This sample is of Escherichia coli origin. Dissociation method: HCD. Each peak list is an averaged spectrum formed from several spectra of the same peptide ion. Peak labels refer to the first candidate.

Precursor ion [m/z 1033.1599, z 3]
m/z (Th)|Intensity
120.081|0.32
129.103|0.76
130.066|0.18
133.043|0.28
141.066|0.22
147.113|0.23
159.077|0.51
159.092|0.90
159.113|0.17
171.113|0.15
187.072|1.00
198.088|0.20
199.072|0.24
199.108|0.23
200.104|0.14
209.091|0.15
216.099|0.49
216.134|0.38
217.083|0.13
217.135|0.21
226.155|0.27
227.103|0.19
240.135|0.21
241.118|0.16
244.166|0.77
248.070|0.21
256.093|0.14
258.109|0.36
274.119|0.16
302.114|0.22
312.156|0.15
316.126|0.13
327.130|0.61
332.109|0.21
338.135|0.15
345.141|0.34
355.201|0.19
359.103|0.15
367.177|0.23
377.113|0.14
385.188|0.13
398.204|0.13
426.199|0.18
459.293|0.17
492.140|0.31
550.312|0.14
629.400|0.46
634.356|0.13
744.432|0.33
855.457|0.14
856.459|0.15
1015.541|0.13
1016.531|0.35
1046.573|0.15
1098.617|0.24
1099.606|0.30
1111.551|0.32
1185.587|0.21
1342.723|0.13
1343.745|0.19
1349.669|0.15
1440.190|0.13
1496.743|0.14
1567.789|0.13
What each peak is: 120.081 is imm(F) | 129.103 is y1-H2O | 147.113 is y1 | 159.092 is imm(W) | 198.088 is b2-H2O | 199.072 is b2-NH3 | 216.099 is b2 | 327.130 is b3-H2O | 345.141 is b3 | 367.177 is PTW-H2O internal | 385.188 is PTW internal | 634.356 is y5 | 1046.573 is y9 | 1111.551 is y20^2 | 1349.669 is y12 | 1496.743 is y13 | 1567.789 is y14
ID: NTEPTWFPDSQNLAFTSDQAGRPQVYK (probable)
Formula: C138H201N37O45 | Monoisotopic mass: 3096.4577 Da | Explained intensity: 33% | Bonds covered: 9 of 26 | Species: Escherichia coli | Order taken from the database: N1-T2, P4-F7, P8-L13, T16-D18, Q19-R22, P23-Y26